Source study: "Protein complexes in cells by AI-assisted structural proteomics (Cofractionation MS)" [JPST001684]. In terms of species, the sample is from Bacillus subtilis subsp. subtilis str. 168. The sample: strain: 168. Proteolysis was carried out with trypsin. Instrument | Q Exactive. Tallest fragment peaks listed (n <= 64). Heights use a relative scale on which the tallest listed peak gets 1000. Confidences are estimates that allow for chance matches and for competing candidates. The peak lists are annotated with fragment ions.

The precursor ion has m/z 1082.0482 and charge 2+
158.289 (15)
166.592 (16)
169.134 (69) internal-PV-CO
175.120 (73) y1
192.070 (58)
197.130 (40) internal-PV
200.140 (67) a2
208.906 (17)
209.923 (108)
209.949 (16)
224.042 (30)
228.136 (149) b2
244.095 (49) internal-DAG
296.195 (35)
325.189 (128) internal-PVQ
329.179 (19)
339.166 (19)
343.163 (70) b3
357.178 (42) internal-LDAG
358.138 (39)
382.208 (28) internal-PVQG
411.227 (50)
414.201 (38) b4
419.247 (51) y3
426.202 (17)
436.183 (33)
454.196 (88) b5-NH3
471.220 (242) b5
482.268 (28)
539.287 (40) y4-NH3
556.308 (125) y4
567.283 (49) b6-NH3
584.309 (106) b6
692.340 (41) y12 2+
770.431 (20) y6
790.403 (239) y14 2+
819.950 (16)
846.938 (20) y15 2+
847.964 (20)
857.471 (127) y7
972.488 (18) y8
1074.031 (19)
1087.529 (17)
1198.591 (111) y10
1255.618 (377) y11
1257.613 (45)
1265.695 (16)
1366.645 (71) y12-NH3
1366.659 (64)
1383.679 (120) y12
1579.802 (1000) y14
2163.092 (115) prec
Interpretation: NLDAGLPVQGPEDSTLHMIR
ID confidence: very strong
Modifications: none
Chemical formula: C92H151N27O31S
Calculated mass: 2162.0790 Da
Explained intensity: 84%
Backbone bonds with an ion: 14 of 19
Protein: Arginine decarboxylase (speA, P21885)
Location: 462-481
Protein's organism: Bacillus subtilis
Precursor neutral mass: 2162.082 Da